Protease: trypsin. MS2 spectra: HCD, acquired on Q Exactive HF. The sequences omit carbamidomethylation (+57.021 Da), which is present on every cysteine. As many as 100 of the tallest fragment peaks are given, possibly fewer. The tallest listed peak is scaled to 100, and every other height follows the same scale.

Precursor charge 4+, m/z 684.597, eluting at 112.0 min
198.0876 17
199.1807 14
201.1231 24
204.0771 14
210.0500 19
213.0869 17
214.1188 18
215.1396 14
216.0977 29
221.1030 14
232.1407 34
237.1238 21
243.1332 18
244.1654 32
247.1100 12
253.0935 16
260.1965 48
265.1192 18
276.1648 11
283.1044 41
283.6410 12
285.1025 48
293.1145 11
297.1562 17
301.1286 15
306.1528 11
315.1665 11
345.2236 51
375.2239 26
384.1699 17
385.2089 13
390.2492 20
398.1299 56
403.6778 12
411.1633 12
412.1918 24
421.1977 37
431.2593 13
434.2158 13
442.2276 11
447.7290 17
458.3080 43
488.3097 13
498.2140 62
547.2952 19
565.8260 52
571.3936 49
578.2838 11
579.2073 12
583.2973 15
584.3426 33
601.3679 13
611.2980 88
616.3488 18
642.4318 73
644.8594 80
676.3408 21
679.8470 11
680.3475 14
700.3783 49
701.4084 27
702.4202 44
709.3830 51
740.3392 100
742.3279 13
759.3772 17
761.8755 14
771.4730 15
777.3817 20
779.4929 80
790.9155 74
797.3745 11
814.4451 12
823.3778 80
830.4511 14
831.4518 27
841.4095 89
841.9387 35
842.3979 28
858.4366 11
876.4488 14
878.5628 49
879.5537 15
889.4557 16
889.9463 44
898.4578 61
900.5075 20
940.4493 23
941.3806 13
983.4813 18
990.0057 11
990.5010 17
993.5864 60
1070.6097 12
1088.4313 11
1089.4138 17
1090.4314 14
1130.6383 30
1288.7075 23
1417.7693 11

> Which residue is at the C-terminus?
Residue: arginine (R).

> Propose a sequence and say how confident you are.
1. HM(ox)VNLETVNTYEGTHDVHALILGR (very strong, 99%)

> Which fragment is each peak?
y2+	232.1407
y3+	345.2236
y4+	458.3080
y5+	571.3936
y6+	642.4318
y7+	779.4929
y7++	390.2492
y8+	878.5628
y9+	993.5864
y10+	1130.6383
y10++	565.8260
y11++	616.3488
y12+	1288.7075
y12++	644.8594
y13+	1417.7693
y13++	709.3830
y14++	790.9155
y16++	898.4578
b2+	285.1025
b3+	384.1699
b4+	498.2140
b5+	611.2980
b5++	306.1528
b6+	740.3392
b7++	421.1977
b8+	940.4493
b10++	578.2838
y13-H2O++	700.3783
y16-H2O++	889.4557
y16-NH3++	889.9463
y18-NH3++	990.0057
b2-CH4SO+	221.1030
b4-CH4SO+	434.2158
b6-CH4SO+	676.3408
b7-H2O+	823.3778
b7-H2O++	412.1918
b9-CH4SO+	990.5010
prec-NH3++++	680.3475
NT-H2O internal	198.0876
TV internal	201.1231
VN internal	214.1188
LE-CO internal	215.1396
NT internal	216.0977
TY-CO internal	237.1238
LE internal	243.1332
M(ox)V internal	247.1100
HD internal	253.0935
TY internal	265.1192
YE internal	293.1145
TVN-H2O internal	297.1562
TVN internal	315.1665
GTHD internal	411.1633

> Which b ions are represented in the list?
b2, b3, b4, b5, b6, b7, b8 and b10.